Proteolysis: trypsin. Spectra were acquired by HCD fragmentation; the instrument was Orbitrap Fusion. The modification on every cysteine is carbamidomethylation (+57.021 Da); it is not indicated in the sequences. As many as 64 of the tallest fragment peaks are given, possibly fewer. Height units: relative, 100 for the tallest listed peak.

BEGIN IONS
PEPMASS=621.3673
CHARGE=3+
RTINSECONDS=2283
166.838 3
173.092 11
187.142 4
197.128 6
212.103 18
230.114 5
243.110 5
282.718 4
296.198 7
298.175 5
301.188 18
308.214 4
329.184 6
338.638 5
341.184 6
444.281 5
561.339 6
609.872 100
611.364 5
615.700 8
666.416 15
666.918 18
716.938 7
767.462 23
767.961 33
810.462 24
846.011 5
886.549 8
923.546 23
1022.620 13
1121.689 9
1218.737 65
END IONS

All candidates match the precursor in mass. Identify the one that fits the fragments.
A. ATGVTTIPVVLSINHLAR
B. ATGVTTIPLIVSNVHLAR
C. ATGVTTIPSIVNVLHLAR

The answer is ATGVTTIPVVLSINHLAR, option A. For the b and y ions, the match counts are 12 for A, 10 for B and 10 for C.

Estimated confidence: very strong
Ion assignments: b2 (173.09), internal-PV (197.13), b3-H2O (212.10), b3 (230.11), internal-PVV (296.20), a4 (301.19), b4 (329.18), y11 2+ (609.87), y12 2+ (666.42), y12 2+ M+1 (666.92), y13 2+ (716.94), y14 2+ (767.46), y14 2+ M+1 (767.96), y7 (810.46), y8 (923.55), y9 (1022.62), y10 (1121.69), y11 (1218.74)